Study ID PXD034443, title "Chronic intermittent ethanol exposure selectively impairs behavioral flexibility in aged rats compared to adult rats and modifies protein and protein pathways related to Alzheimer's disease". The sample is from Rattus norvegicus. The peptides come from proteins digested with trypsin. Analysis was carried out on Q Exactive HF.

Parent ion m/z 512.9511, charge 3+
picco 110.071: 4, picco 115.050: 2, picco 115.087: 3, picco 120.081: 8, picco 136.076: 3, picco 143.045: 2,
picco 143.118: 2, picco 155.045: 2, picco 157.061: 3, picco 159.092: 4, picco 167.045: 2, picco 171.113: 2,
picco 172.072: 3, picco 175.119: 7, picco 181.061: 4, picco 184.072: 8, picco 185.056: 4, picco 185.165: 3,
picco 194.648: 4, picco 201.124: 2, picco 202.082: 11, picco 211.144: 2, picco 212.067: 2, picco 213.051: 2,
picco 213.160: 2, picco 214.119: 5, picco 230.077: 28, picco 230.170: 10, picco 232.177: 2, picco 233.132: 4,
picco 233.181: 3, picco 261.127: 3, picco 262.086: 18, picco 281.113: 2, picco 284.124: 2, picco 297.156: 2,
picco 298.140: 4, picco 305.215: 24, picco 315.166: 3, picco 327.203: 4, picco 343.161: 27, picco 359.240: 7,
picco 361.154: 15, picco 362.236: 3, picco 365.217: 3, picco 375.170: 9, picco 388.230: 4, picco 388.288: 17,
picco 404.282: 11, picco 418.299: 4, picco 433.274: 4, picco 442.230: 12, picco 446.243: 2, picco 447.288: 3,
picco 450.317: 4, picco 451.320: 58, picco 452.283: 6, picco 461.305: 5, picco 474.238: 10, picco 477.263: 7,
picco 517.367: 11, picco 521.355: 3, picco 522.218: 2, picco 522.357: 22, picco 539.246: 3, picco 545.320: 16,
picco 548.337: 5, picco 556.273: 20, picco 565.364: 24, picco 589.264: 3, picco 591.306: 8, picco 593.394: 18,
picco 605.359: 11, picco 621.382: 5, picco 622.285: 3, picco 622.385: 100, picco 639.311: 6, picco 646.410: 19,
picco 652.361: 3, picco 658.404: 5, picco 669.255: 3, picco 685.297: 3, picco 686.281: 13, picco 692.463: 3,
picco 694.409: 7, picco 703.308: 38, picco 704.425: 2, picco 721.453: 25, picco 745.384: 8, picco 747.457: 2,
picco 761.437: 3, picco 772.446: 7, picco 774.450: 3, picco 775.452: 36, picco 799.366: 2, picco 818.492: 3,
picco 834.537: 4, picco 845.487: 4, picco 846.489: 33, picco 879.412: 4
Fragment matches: {"451.320": "y1", "565.364": "y2", "622.385": "y3", "721.453": "y4", "834.537": "y5", "230.077": "b2", "343.161": "b3", "442.230": "b4", "556.273": "b5", "703.308": "b6", "548.337": "y2-NH3", "605.359": "y3-NH3", "704.425": "y4-NH3", "212.067": "b2-H2O", "213.051": "b2-NH3", "539.246": "b5-NH3", "639.311": "b6-CH4SO", "685.297": "b6-H2O", "686.281": "b6-NH3", "799.366": "b7-NH3", "202.082": "a2", "315.166": "a3", "172.072": "internal GN", "185.165": "internal IV-CO", "213.160": "internal IV", "214.119": "internal VN", "233.132": "internal M[Oxidation]L-CO", "261.127": "internal M[Oxidation]L", "262.086": "internal NM[Oxidation]", "327.203": "internal IVN", "361.154": "internal VNM[Oxidation]", "375.170": "internal NM[Oxidation]L", "474.238": "internal IVNM[Oxidation]", "305.215": "tag ion"}
Sequences that fit:
* NDIVNM[Oxidation]LVGNK[TMTpro] [99%]
Theoretical neutral mass: 1535.8302 Da
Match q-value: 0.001
Residues the ladder does not order: N1-D2